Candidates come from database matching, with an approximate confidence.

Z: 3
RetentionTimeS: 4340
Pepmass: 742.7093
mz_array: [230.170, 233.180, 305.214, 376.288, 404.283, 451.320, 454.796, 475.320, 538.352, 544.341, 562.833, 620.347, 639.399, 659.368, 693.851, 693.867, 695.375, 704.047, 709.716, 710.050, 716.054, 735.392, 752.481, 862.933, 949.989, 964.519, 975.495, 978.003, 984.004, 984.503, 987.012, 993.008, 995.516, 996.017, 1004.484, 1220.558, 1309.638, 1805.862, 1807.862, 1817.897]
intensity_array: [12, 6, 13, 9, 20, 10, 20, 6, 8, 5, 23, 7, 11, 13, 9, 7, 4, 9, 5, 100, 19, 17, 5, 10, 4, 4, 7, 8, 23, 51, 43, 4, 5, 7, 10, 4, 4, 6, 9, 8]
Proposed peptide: (tmtpro)-VAS(ph)DTEDTDRITSK(tmtpro) (very high)
Chemical formula: C77[13C]14H155N20[15N]4O37P
Calculated monoisotopic mass: 2225.1074 Da
Matched intensity: 53%
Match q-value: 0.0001
Neutral mass: 2225.106 Da
Residues the ladder does not order: S3-D4, T5-E6, T8-D9
Fragment matches:
m/z 305.214: cleaved tag
m/z 376.288: a1
m/z 404.283: b1
m/z 451.320: y1
m/z 454.796: y5(2+)
m/z 475.320: b2
m/z 538.352: y2
m/z 544.341: b3-98
m/z 562.833: y7(2+)
m/z 620.347: y8(2+)
m/z 639.399: y3
m/z 659.368: b4-98
m/z 710.050: precursor-98(3+)
m/z 735.392: y10(2+)
m/z 752.481: y4
m/z 862.933: y13-98(2+)
m/z 1004.484: b7-98
m/z 1220.558: b9-98

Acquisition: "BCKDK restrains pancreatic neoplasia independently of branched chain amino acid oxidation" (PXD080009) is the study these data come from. organism=Mus musculus. Sample details: material: pancreas tissue; extract: phosphopeptide enrichment (Fe-NTA). Enzyme: trypsin. These are HCD spectra acquired on Orbitrap Fusion Lumos.